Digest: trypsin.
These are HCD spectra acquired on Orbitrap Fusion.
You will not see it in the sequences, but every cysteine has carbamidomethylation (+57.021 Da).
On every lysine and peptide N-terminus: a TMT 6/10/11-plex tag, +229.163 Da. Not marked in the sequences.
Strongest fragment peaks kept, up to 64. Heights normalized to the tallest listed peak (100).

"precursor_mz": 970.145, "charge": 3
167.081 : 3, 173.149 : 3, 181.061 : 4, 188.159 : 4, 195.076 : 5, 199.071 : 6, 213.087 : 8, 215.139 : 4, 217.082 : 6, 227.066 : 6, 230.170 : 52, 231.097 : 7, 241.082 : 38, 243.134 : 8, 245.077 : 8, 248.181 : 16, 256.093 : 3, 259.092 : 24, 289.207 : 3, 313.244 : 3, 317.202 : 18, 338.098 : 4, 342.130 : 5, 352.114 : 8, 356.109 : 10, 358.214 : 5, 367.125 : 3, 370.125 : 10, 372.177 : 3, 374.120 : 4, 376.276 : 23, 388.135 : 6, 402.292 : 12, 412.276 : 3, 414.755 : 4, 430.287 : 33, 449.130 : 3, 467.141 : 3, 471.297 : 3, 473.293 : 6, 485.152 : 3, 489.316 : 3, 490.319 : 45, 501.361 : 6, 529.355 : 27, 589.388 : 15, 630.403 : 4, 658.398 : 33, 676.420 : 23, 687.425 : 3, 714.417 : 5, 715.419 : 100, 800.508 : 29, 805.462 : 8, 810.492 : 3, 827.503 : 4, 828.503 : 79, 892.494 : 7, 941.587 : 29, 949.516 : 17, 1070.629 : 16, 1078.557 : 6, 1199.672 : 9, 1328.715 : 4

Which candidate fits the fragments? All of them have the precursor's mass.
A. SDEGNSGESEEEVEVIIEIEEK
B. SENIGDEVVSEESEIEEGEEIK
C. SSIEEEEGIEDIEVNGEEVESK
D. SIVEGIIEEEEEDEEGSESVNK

The peptide is SIVEGIIEEEEEDEEGSESVNK (D). A count of matched b and y ions gives 3 for A, 2 for B, 3 for C and 18 for D.

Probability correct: 99%
Annotated peaks:
m/z 376.276: y1
m/z 490.319: y2
m/z 589.388: y3
m/z 676.420: y4
m/z 805.462: y5
m/z 892.494: y6
m/z 949.516: y7
m/z 1078.557: y8
m/z 317.202: b1
m/z 430.287: b2
m/z 529.355: b3
m/z 658.398: b4
m/z 715.419: b5
m/z 828.503: b6
m/z 941.587: b7
m/z 1070.629: b8
m/z 1199.672: b9
m/z 1328.715: b10
m/z 473.293: y2-NH3
m/z 412.276: b2-H2O
m/z 810.492: b6-H2O
m/z 289.207: a1
m/z 402.292: a2
m/z 501.361: a3
m/z 630.403: a4
m/z 687.425: a5
m/z 800.508: a6
m/z 199.071: int. SE-H2O
m/z 215.139: int. IE-CO
m/z 217.082: int. SE
m/z 227.066: int. ED-H2O
m/z 231.097: int. EE-CO
m/z 241.082: int. EE-H2O
m/z 243.134: int. IE
m/z 245.077: int. ED
m/z 259.092: int. EE
m/z 356.109: int. EED-H2O
m/z 370.125: int. EEE-H2O
m/z 372.177: int. IEE
m/z 374.120: int. EED
m/z 388.135: int. EEE
m/z 230.170: intact tag